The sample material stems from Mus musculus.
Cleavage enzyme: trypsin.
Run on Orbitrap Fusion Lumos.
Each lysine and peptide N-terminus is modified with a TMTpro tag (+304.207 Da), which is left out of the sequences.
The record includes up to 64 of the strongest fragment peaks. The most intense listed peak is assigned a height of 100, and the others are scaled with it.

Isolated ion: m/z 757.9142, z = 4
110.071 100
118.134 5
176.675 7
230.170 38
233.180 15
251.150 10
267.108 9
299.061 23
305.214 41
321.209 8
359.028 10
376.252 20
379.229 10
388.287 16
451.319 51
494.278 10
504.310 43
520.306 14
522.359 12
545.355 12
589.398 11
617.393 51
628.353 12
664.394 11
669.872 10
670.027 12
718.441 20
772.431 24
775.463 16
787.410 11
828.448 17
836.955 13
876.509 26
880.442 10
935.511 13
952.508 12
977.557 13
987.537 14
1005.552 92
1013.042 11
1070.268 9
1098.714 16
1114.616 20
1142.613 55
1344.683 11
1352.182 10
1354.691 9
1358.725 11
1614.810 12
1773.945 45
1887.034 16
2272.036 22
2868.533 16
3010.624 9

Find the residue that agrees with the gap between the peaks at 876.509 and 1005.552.
Spacing 129.043 -> glutamate (E), residue mass 129.043.

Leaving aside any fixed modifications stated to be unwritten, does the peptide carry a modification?
No.

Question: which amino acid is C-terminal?
Lysine, K.

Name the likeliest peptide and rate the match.
AQITGTEHLTESENDNTKK
Estimated probability: 99%

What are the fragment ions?
110.071 [immonium H] | 251.150 [int HL] | 267.108 [int EH] | 305.214 [cleaved tag] | 376.252 [b1] | 451.319 [y1] | 504.310 [b2] | 589.398 [a3] | 617.393 [b3] | 628.353 [b9^2] | 664.394 [y6^2] | 669.872 [b10-18^2] | 718.441 [b4] | 772.431 [y8^2] | 775.463 [b5] | 836.955 [y9^2] | 876.509 [b6] | 935.511 [y11-17^2] | 977.557 [a7] | 987.537 [b7-18] | 1005.552 [b7] | 1098.714 [y4] | 1114.616 [a8] | 1142.613 [b8] | 1773.945 [y10] | 1887.034 [y11]